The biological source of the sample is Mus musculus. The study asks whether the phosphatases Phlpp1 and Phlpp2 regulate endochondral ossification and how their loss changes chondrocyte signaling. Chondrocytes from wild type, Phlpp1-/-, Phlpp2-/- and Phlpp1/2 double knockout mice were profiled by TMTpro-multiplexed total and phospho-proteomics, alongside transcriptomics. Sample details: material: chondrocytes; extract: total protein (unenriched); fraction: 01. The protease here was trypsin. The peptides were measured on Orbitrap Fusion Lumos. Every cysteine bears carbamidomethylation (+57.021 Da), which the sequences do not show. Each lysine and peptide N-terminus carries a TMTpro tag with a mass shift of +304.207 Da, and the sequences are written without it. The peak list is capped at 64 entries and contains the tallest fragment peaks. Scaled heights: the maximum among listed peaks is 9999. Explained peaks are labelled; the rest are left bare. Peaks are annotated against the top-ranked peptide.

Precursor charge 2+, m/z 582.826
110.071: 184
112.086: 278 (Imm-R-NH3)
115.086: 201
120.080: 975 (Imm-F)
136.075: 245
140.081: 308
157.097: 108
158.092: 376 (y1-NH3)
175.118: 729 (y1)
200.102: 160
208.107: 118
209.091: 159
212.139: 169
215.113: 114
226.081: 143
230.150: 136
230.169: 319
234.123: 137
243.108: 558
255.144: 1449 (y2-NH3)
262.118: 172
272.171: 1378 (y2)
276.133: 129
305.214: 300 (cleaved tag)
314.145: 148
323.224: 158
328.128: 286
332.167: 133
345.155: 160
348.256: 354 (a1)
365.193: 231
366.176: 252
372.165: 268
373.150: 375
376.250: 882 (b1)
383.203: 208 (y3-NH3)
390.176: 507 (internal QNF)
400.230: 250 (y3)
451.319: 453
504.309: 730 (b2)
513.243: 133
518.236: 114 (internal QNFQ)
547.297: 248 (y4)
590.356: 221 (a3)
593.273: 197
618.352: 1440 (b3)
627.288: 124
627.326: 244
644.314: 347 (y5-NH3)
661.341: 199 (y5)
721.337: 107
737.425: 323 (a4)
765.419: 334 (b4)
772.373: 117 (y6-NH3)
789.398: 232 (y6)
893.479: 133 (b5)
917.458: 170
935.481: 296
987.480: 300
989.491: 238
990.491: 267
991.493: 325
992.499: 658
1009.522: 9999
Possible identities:
- AQNFQPR [0.99]
Mods: only the fixed ones
Elemental formula: C45[13C]7H82N14[15N]2O14
Cleavages seen: 6 of 6
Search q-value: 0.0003
Organism: Mus musculus
Precursor neutral mass: 1163.637 Da